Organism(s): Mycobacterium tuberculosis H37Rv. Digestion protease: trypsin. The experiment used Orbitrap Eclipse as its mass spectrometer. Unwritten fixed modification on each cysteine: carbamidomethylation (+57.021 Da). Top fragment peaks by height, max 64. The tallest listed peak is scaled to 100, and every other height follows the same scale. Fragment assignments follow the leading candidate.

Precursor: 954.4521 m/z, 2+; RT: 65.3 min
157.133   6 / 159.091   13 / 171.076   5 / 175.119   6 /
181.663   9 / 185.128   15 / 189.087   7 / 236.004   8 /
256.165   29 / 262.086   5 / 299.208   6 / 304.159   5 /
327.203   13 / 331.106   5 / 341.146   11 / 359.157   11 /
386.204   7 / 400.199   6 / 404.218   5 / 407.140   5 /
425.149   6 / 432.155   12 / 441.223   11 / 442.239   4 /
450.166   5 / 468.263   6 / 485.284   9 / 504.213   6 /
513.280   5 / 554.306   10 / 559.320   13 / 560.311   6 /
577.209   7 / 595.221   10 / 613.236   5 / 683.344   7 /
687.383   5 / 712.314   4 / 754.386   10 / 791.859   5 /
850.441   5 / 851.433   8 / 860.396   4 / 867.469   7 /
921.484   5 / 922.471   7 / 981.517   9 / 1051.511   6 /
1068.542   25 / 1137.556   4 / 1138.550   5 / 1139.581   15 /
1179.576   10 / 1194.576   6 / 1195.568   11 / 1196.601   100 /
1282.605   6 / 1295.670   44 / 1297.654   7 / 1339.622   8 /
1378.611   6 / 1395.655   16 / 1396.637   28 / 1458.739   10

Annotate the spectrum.
- 1196.60: y11
- 1295.67: y12
- 1068.54: y9
- 1139.58: y10
- 432.16: b4-H2O
- 441.22: y3
- 1179.58: y11-NH3
- 754.39: y6
- 554.31: y4
- 595.22: b5-H2O
- 1458.74: y13
- 981.52: y8
- 386.20: int. ASNL
- 867.47: y7
- 189.09: b2
- 683.34: y5
- 425.15: int. CTY
- 175.12: y1
- 1051.51: y9-NH3
- 407.14: int. CTY-H2O
- 331.11: b3-H2O
- 262.09: int. TC
- 850.44: y7-NH3
- 613.24: b5
- 450.17: b4
- 304.16: y2
- 171.08: b2-H2O

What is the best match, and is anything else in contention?
STCTYVGASNLAELHER
Confidence: 99%
Close rivals: nothing close
Probably co-isolated: LAAAWGGSGSEAYQGVQQK, charge 2, m/z 954.47; its peaks: b2 185.13, b3 256.17, b4 327.20, b5 513.28, y5 559.32, y6 687.38, y8 921.48, y10 1137.56, y11 1194.58, y14 1395.66